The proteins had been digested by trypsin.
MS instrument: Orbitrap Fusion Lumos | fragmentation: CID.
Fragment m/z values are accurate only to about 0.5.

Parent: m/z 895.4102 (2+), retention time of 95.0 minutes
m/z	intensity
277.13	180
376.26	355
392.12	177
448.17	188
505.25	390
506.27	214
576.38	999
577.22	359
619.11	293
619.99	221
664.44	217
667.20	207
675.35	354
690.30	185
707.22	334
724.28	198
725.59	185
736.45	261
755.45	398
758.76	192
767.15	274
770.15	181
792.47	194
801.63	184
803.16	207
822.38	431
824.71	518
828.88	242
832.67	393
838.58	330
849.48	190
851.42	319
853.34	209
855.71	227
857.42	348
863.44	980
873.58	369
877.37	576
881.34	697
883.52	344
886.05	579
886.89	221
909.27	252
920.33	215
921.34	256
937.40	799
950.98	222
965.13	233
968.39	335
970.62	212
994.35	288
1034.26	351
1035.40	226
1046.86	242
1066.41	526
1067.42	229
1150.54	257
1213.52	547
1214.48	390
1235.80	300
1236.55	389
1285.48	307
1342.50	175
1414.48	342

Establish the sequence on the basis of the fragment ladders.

Neutral mass 1788.806 Da (precursor m/z 895.4102, 2+).

y ions, from the C-terminus, starting at water plus a proton (19.018):
y1 376.26: +357.24 = K(+229.16)
y2 505.25: +128.99 = E
y3 576.38: +71.13 = A
y4 675.35: +98.97 = V
y5 822.38: +147.03 = tentatively F, or M(+15.99)
y6 937.40: +115.02 = D
y7 1066.41: +129.01 = E
y8 1213.52: +147.11 = F
y9 1342.50: +128.98 = E
The last y ion falls 447.31 short of MH+, which corresponds to an unread stretch

The b ions, taken from the N-terminus, build up from a proton (1.007):
b ion 448.17: +447.16 = an unread stretch
b ion 724.28: +276.11 = possibly E + F, or E + M(+15.99), or L/I + Y
b ion 853.34: +129.06 = E
b ion 968.39: +115.05 = D
b ion 1285.48: +317.09 = possibly M + W
b ion 1414.48: +129.00 = E
What remains between the final b ion and the whole peptide (MH+, less water)? 357.32 = K(+229.16)

Together the steps give [gap 447.16]EFED[gap 147.03]VAEK[+229.1629], with each open stretch written as its mass.

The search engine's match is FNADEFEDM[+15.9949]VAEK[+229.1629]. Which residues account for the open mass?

Gap 447.16 -> FNAD (447.175)
Gap 147.03 -> M[+15.9949] (147.035)
Peptide mass: 1788.808 Da (calculated).

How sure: very strong
Peak identities:
376.26 y1
448.17 b4
505.25 y2
576.38 y3
675.35 y4
707.22 b6-NH3
724.28 b6
822.38 y5
853.34 b7
886.05 precursor-H2O(2+)
920.33 y6-NH3
937.40 y6
968.39 b8
1066.41 y7
1067.42 y7 iso1
1213.52 y8
1285.48 b11
1342.50 y9
1414.48 b12